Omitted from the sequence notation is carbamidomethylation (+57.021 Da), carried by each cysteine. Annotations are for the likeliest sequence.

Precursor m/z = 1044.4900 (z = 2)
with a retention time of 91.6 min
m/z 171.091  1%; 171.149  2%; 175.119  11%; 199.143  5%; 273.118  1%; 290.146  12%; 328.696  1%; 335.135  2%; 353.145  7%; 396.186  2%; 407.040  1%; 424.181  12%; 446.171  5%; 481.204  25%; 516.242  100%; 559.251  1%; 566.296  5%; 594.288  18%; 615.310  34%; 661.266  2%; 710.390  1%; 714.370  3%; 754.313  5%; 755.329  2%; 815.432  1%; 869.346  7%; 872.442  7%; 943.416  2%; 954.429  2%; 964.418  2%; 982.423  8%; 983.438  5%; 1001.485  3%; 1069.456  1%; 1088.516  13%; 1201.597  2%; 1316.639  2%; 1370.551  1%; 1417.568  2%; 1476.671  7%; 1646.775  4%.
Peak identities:
y1+ +R 175.119
y2+ +D 290.146
y4+ +PE 516.242
y5+ +V 615.310
y6+ +V 714.370
y7+ +T 815.432
y8+ +G 872.442
y9+ +E 1001.485
y10+ +S 1088.516
y11+ +I 1201.597
y12+ +D 1316.639
y13+ +C 1476.671
y15+ +GL 1646.775
y2-NH3+ 273.118
b4-NH3+ 353.145
b5-NH3+ 424.181
b6-NH3+ 481.204
b7-NH3+ 594.288
b8-NH3+ 754.313
b9-NH3+ 869.346
b10-NH3+ 982.423
b11-NH3+ 1069.456
internal VV-CO 171.149
internal VV 199.143
internal GLCD 446.171
Likeliest peptide: QPSGAGLCDISEGTVVPEDR selected as M+1
Certainty: fairly confident, 90%
Alternatives: -
Monoisotopic mass: 2085.9637 Da
Share of listed intensity explained: 90%
Source protein: Syntaxin-binding protein 5 (STXBP5, Q5T5C0)
Taxon: Homo sapiens
Residues whose order the peaks leave open: Q1-A5, G6-L7, P17-E18

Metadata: Organism(s): Homo sapiens. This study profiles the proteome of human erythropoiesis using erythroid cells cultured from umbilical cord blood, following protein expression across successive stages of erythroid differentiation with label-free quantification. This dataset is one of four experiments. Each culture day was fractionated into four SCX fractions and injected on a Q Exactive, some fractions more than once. The digest was prepared with trypsin. The fragmentation method was HCD.